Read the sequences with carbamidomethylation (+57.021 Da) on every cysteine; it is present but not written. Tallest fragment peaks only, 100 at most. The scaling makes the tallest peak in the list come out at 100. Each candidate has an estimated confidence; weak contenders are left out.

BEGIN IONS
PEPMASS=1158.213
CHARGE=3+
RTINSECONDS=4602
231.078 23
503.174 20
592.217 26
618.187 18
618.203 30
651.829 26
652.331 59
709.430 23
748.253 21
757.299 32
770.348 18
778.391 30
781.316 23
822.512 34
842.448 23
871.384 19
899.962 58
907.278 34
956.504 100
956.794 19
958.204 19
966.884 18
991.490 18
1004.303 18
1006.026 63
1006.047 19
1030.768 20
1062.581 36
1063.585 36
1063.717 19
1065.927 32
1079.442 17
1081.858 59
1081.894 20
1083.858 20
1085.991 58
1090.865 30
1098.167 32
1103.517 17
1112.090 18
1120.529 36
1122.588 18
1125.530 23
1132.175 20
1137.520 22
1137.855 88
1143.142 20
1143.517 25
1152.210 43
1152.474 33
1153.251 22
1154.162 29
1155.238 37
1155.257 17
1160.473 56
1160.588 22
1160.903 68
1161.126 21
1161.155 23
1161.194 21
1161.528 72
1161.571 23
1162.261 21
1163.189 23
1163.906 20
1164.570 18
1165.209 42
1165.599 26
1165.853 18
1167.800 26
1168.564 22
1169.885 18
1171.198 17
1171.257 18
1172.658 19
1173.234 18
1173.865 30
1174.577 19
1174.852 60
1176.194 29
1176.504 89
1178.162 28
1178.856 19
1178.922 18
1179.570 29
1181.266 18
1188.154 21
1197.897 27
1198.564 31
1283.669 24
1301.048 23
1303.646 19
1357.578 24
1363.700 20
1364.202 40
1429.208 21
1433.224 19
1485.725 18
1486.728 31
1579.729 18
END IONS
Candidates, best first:
1. NDSGEDECDIDVIVLDKPGVPEGPLETTETTK 0.90
Mods: only the fixed ones
Formula: C145H234N36O60S
Theoretical neutral mass: 3471.6087 Da
Intensity explained: 25%
Bonds covered: 12 of 31
Peak assignments: 503.174 = b5; 618.203 = b6; 651.829 = y12^2+; 778.391 = y15^2+; 842.448 = y16^2+; 899.962 = y17^2+; 907.278 = b8; 956.504 = y18^2+; 1004.303 = b9-H2O; 1006.026 = y19^2+; 1062.581 = y20^2+; 1081.858 = y30^3+; 1085.991 = b20^2+; 1125.530 = b21-H2O^2+; 1152.210 = p-H2O^3+; 1161.126 = y22-NH3^2+; 1283.669 = y24^2+; 1363.700 = y25^2+; 1364.202 = y25^2+ 13C; 1485.725 = y27^2+

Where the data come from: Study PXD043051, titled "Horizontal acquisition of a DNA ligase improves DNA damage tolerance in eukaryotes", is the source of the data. Sample source (organism): Adineta vaga. Conditions of this sample: material: whole animal soluble protein extract. Protein digestion was performed with trypsin. Analysis was carried out on timsTOF Pro.